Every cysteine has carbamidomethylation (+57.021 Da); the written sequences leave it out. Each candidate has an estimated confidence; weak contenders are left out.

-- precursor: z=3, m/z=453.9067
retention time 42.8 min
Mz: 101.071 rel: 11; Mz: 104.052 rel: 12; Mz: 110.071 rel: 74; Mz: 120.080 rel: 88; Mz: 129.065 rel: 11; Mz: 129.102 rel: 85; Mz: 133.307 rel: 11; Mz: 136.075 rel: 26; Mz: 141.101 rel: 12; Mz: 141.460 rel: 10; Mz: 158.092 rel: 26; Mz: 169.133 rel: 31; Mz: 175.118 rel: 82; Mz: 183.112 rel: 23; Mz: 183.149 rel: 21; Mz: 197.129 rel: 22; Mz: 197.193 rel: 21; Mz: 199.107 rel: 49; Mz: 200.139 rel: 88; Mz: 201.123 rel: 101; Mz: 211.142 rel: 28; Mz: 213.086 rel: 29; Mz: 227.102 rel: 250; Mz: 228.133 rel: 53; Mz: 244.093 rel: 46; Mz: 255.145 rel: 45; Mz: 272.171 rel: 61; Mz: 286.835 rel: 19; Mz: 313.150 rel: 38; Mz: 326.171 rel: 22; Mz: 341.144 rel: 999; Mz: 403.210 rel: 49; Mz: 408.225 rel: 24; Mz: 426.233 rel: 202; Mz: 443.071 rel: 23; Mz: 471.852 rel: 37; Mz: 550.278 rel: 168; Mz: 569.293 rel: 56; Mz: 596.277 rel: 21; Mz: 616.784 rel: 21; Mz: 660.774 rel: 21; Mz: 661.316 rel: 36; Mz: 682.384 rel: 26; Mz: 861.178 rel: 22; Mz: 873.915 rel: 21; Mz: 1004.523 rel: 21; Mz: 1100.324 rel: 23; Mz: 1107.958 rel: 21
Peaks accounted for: 175.118 y1 +R | 272.171 y2 +P | 403.210 y3 +M | 550.278 y4 +F | 569.293 b5 | 158.092 y1-NH3 | 255.145 y2-NH3 | 661.316 y5-NH3 | 201.123 a2 | 326.171 int(PDL) | 101.071 Q immonium | 104.052 M immonium | 120.080 F immonium
Peptide call: DIKPDLQFMPR
Assignment confidence: 99%
Chemical formula: C61H98N16O17S | Theoretical neutral mass: 1358.7017 Da | Precursor error: -2.5 ppm | Bonds covered: 5 of 10 | Observed mass: 1358.698 Da | Stretches of unproven order: D1-D5, L6-Q7

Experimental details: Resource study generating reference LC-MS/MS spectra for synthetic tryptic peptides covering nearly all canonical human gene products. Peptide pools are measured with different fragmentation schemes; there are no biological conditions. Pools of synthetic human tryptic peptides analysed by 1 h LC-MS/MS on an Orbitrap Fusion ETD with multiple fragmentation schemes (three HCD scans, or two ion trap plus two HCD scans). The data were collected using HCD fragmentation. Source: synthetic peptides.